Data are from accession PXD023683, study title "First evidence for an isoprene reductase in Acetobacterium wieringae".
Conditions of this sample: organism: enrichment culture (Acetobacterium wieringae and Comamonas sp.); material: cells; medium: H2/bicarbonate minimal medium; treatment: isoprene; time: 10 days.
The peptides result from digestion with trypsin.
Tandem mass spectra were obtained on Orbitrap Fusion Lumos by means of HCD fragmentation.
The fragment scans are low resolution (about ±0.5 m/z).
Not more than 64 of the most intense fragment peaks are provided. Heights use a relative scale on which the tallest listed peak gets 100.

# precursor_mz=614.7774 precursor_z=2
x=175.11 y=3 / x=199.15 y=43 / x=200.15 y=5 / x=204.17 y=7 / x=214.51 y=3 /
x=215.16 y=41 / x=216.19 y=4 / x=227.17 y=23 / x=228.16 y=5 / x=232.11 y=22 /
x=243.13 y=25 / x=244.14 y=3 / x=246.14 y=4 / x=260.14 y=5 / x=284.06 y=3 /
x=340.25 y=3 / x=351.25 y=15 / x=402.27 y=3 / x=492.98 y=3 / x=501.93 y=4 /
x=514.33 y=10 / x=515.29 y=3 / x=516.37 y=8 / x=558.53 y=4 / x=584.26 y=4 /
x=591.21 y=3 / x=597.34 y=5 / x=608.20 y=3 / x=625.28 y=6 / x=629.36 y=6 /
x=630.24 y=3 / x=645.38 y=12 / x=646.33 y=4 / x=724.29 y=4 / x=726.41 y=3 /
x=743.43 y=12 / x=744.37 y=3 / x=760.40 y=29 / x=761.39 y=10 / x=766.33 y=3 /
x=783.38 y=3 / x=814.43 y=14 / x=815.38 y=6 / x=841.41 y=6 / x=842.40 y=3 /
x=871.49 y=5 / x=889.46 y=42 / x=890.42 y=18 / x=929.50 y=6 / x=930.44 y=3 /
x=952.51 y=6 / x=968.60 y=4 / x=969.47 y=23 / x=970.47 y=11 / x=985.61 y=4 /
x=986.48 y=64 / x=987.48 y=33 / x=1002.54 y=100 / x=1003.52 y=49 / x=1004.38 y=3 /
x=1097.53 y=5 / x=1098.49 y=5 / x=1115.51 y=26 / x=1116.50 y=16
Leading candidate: LEGDANDYFGK, 99%
PTMs: none; Precursor mass error: -0.4 ppm; Bonds covered: 9 of 10; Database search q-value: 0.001
Peak labels: 204.17 y2, 215.16 a2, 243.13 b2, 351.25 y3, 514.33 y4, 515.29 y4 isotope, 629.36 y5, 630.24 y5 isotope, 726.41 y6-NH3, 743.43 y6, 744.37 y6 isotope, 814.43 y7, 815.38 y7 isotope, 929.50 y8, 930.44 y8 isotope, 969.47 y9-NH3, 970.47 y9-NH3 isotope, 986.48 y9, 987.48 y9 isotope, 1097.53 y10-H2O, 1115.51 y10, 1116.50 y10 isotope